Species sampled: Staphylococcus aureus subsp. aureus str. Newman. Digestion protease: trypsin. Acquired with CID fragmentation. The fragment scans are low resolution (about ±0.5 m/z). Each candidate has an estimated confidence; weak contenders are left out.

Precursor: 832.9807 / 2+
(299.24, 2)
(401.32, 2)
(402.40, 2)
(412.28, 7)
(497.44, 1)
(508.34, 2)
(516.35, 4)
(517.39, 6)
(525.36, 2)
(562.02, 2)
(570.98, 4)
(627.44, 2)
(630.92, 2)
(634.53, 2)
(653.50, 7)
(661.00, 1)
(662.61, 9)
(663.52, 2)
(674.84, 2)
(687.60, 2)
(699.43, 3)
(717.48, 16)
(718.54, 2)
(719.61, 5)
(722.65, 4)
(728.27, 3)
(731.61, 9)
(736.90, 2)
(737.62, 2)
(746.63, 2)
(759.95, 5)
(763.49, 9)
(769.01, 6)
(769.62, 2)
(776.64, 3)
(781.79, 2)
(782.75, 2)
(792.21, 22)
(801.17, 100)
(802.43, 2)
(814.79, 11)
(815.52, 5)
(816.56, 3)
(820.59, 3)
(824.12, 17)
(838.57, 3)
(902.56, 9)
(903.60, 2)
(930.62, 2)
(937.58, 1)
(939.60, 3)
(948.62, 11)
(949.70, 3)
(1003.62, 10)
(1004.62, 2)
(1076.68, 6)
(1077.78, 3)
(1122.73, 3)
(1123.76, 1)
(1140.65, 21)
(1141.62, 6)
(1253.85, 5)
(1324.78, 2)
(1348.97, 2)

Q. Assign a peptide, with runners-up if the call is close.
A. {"INIAIHTGKPGM[+15.9949]VIGK": 0.99}

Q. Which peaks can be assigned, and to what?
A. 717.48 y7+, 902.56 y9+ +GK, 1003.62 y10+ +T, 1140.65 y11+ +H, 570.98 y11++, 1253.85 y12+ +I, 627.44 y12++, 1324.78 y13+ +A, 719.61 y14++ +I, 776.64 y15++ +N, 412.28 b4+, 525.36 b5+ +I, 662.61 b6+ +H, 763.49 b7+ +T, 820.59 b8+ +G, 948.62 b9+ +K, 731.61 b14++, 299.24 y3-H2O+, 699.43 y7-H2O+, 1122.73 y11-H2O+, 508.34 b5-NH3+, 802.43 b8-H2O+, 930.62 b9-H2O+, 497.44 a5+, 634.53 a6+, 824.12 parent-H2O++, 663.52 b6+ isotope, 718.54 y7+ isotope, 903.60 y9+ isotope, 949.70 b9+ isotope, 1004.62 y10+ isotope, 1123.76 y11-H2O+ isotope, 1141.62 y11+ isotope